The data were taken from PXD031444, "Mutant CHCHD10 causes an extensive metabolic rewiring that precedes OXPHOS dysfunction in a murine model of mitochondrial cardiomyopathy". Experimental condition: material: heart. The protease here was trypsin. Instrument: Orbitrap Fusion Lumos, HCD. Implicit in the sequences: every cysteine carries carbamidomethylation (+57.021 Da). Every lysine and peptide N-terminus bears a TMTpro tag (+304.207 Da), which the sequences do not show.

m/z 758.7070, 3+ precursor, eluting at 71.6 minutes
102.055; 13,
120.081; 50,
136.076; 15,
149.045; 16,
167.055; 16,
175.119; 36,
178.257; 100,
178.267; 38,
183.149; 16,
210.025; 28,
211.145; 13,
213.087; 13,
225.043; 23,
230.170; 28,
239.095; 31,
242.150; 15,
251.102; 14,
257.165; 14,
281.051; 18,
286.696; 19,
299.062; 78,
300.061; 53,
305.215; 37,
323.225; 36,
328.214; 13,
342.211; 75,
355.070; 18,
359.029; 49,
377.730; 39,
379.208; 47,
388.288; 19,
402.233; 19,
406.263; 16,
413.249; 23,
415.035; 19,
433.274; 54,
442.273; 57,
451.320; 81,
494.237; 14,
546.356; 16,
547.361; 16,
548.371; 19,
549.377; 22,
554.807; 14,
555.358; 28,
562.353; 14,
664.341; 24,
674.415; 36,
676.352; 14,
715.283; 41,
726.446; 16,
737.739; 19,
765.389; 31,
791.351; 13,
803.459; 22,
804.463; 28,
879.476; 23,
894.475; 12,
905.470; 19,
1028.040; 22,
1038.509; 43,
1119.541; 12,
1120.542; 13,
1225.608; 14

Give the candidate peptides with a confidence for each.
QLQESCSVCLTGLDGFR
How sure: fairly high
Could also be: none close

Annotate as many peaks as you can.
y1	175.119
y3	379.208
y4	494.237
y6	664.341
y7	765.389
y9	1038.509
b1	433.274
b2	546.356
b3	674.415
b4	803.459
b7-H2O	1119.541
immonium E	102.055
immonium F	120.081
cleaved tag	305.215
b7-H2O M+1	1120.542

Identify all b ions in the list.
b1, b2, b3 and b4.